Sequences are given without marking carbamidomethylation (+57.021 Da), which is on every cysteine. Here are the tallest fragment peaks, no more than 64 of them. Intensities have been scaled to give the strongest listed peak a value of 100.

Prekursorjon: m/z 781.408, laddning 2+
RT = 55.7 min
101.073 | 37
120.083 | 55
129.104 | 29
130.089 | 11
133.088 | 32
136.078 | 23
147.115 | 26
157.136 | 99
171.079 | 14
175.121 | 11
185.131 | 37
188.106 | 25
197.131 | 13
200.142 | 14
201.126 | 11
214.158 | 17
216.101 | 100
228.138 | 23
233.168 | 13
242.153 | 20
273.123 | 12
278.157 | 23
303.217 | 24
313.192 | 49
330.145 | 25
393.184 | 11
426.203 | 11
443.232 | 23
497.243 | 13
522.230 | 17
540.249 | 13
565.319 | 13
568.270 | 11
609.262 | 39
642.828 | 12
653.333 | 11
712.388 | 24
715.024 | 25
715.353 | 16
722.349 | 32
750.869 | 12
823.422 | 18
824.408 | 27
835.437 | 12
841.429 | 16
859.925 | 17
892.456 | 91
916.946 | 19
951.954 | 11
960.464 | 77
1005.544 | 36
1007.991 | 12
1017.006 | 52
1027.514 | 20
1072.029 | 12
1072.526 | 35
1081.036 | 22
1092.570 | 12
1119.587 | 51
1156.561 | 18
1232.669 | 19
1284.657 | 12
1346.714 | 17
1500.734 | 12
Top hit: NTNLNLGLLSEDMK, 99%
Mods: none | Formula: C65H112N18O24S | Theoretical neutral mass: 1560.7818 Da | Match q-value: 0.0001 | Source protein: Uncharacterized protein (CNY62_02905, A0A291BW23) | Residues: 519-532 | Protein's organism: Brochothrix thermosphacta | Order not shown by the fragments: N1-T2
Annotated peaks:
  129.104 y1-H2O
  130.089 y1-NH3
  147.115 y1
  188.106 a2
  216.101 b2
  278.157 y2
  330.145 b3
  393.184 y3
  426.203 b4-NH3
  443.232 b4
  522.230 y4
  540.249 b5-NH3
  609.262 y5
  653.333 b6-NH3
  722.349 y6
  835.437 y7
  892.456 y8
  1005.544 y9
  1119.587 y10
  1232.669 y11
  1284.657 b12
  1346.714 y12
Likely also present: AIQLSNAFTDKEWEFFDRK, 3+, precursor 782.40. Ions: b2 185.131, y2 303.217, b3 313.192, y4 565.319, y5 712.388, y6 841.429, y7 1027.514, y8 1156.561, y11 1500.734

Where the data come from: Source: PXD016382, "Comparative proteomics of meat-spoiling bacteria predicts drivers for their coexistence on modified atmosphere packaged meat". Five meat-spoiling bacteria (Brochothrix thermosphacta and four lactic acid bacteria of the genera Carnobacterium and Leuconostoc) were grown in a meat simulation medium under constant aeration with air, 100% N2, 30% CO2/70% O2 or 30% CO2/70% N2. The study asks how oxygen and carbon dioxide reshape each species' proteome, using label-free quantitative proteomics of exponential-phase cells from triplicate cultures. The sample: material: bacterial cells; medium: meat simulation medium; time: exponential growth phase. The protease used was trypsin. Precursors were fragmented using HCD; instrument: Q Exactive HF-X.